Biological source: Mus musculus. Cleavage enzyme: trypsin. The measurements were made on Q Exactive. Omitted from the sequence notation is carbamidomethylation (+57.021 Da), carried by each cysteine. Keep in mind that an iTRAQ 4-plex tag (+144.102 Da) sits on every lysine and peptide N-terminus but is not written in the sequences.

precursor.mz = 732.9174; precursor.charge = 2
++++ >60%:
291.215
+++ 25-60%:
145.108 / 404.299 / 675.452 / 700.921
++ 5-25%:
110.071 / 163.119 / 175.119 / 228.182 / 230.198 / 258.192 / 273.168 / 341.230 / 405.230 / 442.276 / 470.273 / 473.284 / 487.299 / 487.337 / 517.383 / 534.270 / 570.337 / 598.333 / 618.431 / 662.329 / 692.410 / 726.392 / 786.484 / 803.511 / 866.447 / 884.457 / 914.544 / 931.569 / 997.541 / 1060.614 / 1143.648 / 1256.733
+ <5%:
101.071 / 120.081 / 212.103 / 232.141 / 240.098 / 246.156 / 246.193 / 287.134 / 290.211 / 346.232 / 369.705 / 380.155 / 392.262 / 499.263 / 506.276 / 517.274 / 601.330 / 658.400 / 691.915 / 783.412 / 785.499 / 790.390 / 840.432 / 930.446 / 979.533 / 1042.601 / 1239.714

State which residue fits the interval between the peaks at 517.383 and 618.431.
With a residue mass of 101.048, threonine (T) matches the gap of 101.048.

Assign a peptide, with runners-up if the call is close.
LM[+15.9949]EQQGTLLK (0.99)

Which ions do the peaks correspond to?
{"y1": 291.215, "y2": 404.299, "y3": 517.383, "y4": 618.431, "y5": 675.452, "y6": 803.511, "y7": 931.569, "y8": 1060.614, "b1": 258.192, "b2": 405.230, "b3": 534.270, "b4": 662.329, "b5": 790.390, "y6-18": 785.499, "y6-17": 786.484, "y7-17": 914.544, "y8-18": 1042.601, "y9-64": 1143.648, "b2-64": 341.230, "b3-64": 470.273, "b4-64": 598.333, "b5-64": 726.392, "b6-64": 783.412, "b7-64": 884.457, "b7-18": 930.446, "b8-64": 997.541, "a1": 230.198, "a3": 506.276, "prec-64^2": 700.921, "internal-QGT": 287.134, "immonium Q": 101.071, "tag ion": 145.108}

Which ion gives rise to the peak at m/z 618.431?
For m/z 618.431, the assignment is y4: the last 4 residues (TLLK), charge 1+.

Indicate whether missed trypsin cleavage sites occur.
No site was missed.

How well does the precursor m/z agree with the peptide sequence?
The calculated value is m/z 732.9203, and the resulting error is -4.0 ppm.